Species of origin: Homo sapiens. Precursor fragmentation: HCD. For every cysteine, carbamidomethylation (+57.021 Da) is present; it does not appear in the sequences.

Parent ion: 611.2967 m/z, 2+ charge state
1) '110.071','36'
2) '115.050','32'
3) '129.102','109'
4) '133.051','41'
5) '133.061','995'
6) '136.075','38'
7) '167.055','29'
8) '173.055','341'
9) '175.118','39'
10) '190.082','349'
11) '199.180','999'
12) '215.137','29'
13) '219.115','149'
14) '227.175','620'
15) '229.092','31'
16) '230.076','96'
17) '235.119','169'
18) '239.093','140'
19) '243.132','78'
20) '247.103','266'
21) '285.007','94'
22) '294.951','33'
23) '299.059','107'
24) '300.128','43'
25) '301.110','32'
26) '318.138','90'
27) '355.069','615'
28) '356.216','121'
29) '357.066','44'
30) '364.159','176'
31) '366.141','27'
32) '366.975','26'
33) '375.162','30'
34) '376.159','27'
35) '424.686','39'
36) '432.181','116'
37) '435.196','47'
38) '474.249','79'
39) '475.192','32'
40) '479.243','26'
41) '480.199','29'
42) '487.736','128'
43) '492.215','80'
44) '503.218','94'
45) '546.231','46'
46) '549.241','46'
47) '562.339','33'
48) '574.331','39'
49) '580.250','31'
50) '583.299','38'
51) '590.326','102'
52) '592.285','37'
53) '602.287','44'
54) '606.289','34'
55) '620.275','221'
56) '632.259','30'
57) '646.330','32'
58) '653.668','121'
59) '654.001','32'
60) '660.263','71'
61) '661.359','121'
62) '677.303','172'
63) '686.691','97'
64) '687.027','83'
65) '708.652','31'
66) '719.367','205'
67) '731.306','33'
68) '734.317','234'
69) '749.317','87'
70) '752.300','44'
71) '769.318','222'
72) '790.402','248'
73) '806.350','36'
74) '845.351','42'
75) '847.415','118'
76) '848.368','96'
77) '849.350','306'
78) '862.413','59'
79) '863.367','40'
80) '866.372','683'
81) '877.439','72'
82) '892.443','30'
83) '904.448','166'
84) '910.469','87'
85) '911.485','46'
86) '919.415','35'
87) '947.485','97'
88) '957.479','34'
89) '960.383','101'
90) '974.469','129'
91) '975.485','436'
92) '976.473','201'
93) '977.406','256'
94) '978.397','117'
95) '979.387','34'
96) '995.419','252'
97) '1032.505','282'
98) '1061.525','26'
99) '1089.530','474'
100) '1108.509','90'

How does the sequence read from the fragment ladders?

The precursor ion at m/z 611.2967 carries charge 2+, so its neutral mass is 1220.579 Da.

y series read C-terminus first; origin at water plus a proton (19.018):
y1 133.061: +114.043 = N
y2 190.082: +57.021 = G
y3 247.103: +57.021 = G
y4 318.138: +71.035 = A
y5 375.162: +57.024 = G
y6 432.181: +57.019 = G
y7 503.218: +71.037 = A
y8 632.259: +129.041 = E
y9 769.318: +137.059 = H
y10 866.372: +97.054 = P
y11 995.419: +129.047 = E
y12 1108.509: +113.090 = L/I
Mass difference, last y ion to MH+: 113.08 = L/I

b ions read from the N-terminal end; the starting point is a proton (1.007):
b2 227.175: +226.168 = a gap consistent with L/I + L/I
b3 356.216: +129.041 = E
b5 590.326: +234.110 = a gap that fits A + Y, or F + S, or H + P (order open)
b6 719.367: +129.041 = E
b7 790.402: +71.035 = A
b8 847.415: +57.013 = G
b9 904.448: +57.033 = G
b10 975.485: +71.037 = A
b11 1032.505: +57.020 = G
b12 1089.530: +57.025 = G
Subtracting water and the last b ion from MH+: 114.05 = N

Peptide match LLEPHEAGGAGGN; calc. mass 1220.579 Da. The mass differences alone cannot distinguish L from I.

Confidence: very strong
Fragment annotation: 133.061 (y1 +N) | 190.082 (y2 +G) | 247.103 (y3 +G) | 318.138 (y4 +A) | 375.162 (y5 +G) | 432.181 (y6 +G) | 503.218 (y7 +A) | 632.259 (y8 +E) | 769.318 (y9 +H) | 866.372 (y10 +P) | 995.419 (y11 +E) | 1108.509 (y12 +L) | 227.175 (b2 +LL) | 356.216 (b3 +E) | 590.326 (b5 +PH) | 719.367 (b6 +E) | 790.402 (b7 +A) | 847.415 (b8 +G) | 904.448 (b9 +G) | 975.485 (b10 +A) | 1032.505 (b11 +G) | 1089.530 (b12 +G) | 115.050 (y1-H2O) | 173.055 (y2-NH3) | 229.092 (y3-H2O) | 230.076 (y3-NH3) | 300.128 (y4-H2O) | 301.110 (y4-NH3) | 752.300 (y9-NH3) | 376.159 (y9-H2O 2+) | 848.368 (y10-H2O) | 849.350 (y10-NH3) | 424.686 (y10-H2O 2+) | 977.406 (y11-H2O) | 978.397 (y11-NH3) | 546.231 (y12-NH3 2+) | 957.479 (b10-H2O) | 479.243 (b10-H2O 2+) | 199.180 (a2) | 947.485 (a10) | 602.287 (precursor-H2O 2+) | 215.137 (int LE-CO) | 235.119 (int PH) | 243.132 (int LE) | 364.159 (int EPH) | 435.196 (int PHEA) | 492.215 (int PHEAG) | 549.241 (int PHEAGG) | 110.071 (immonium H)